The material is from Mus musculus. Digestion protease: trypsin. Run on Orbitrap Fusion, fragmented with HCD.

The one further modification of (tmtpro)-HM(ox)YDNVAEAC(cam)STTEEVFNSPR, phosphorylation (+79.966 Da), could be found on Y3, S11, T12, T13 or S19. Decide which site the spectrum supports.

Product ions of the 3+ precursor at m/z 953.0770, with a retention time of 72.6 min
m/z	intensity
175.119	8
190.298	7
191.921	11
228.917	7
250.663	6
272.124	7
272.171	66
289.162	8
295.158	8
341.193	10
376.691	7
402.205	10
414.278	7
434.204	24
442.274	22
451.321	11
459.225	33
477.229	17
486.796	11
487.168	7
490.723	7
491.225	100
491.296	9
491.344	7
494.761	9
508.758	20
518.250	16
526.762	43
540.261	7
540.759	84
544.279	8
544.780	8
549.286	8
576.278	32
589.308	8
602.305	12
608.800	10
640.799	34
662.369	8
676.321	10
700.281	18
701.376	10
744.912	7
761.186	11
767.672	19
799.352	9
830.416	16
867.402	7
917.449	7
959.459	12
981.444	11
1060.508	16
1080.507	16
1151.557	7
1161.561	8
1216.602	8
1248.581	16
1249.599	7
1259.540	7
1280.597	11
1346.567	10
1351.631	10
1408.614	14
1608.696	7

It is S19, and not T13, that fits y5 at 700.281 and y6 at 799.352. S19, not T12, is consistent with y5 at 700.281 and y6 at 799.352. Checked against y5 at 700.281, y6 at 799.352 and y10 at 1259.540: S19 fits, no fit for S11. S19 is the site: (tmtpro)-HM(ox)YDNVAEAC(cam)STTEEVFNS(ph)PR.

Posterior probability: 99%
Peak assignments: 175.119 = y1; 272.124 = int AEA; 272.171 = y2; 295.158 = b2++; 341.193 = y3-H3PO4; 376.691 = b3++; 414.278 = a1; 434.204 = b4++; 442.274 = b1; 491.225 = b5++; 540.759 = b6++; 576.278 = b7++; 589.308 = b2; 602.305 = y5-H3PO4; 640.799 = b8++; 676.321 = b9++; 700.281 = y5; 701.376 = y6-H3PO4; 799.352 = y6; 830.416 = y7-H3PO4; 867.402 = b4; 917.449 = b5-CH4SO; 959.459 = y8-H3PO4; 981.444 = b5; 1060.508 = y9-H3PO4; 1080.507 = b6; 1151.557 = b7; 1161.561 = y10-H3PO4; 1216.602 = b8-CH4SO; 1248.581 = y11-H3PO4; 1259.540 = y10; 1280.597 = b8; 1346.567 = y11; 1351.631 = b9; 1408.614 = y12-H3PO4; 1608.696 = y14-H3PO4